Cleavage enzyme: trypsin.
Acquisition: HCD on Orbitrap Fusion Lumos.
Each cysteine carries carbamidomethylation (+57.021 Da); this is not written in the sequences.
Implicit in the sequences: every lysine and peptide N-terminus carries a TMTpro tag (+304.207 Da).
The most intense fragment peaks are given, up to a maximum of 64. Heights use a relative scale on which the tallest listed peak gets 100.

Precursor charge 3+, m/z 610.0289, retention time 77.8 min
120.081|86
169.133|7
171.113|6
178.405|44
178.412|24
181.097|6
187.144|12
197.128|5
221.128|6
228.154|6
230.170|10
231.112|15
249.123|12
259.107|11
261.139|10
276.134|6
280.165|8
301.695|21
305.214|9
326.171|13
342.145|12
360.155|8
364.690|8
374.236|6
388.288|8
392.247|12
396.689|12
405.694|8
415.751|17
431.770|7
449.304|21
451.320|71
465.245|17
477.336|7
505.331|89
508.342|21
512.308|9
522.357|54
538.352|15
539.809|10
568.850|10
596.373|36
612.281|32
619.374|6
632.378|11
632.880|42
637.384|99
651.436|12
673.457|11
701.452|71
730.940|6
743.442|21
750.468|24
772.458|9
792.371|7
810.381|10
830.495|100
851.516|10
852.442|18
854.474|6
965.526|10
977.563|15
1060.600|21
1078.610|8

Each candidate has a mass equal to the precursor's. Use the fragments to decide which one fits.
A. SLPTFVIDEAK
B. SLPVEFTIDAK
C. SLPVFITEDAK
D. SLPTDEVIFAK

B = SLPVEFTIDAK.

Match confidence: 99%
Annotated peaks: 830.50: b5, 637.38: y3, 505.33: b2, 120.08: immonium F, 701.45: b4, 451.32: y1, 522.36: y2, 750.47: y4, 1060.60: b7-H2O, 977.56: b6, 231.11: internal FT-H2O, 326.17: internal PVE, 249.12: internal FT, 392.25: b1, 673.46: a4, 851.52: y5, 305.21: whole tag, 1078.61: b7, 169.13: internal PV-CO, 477.34: a2, 221.13: internal FT-CO, 619.37: y3-H2O, 197.13: internal PV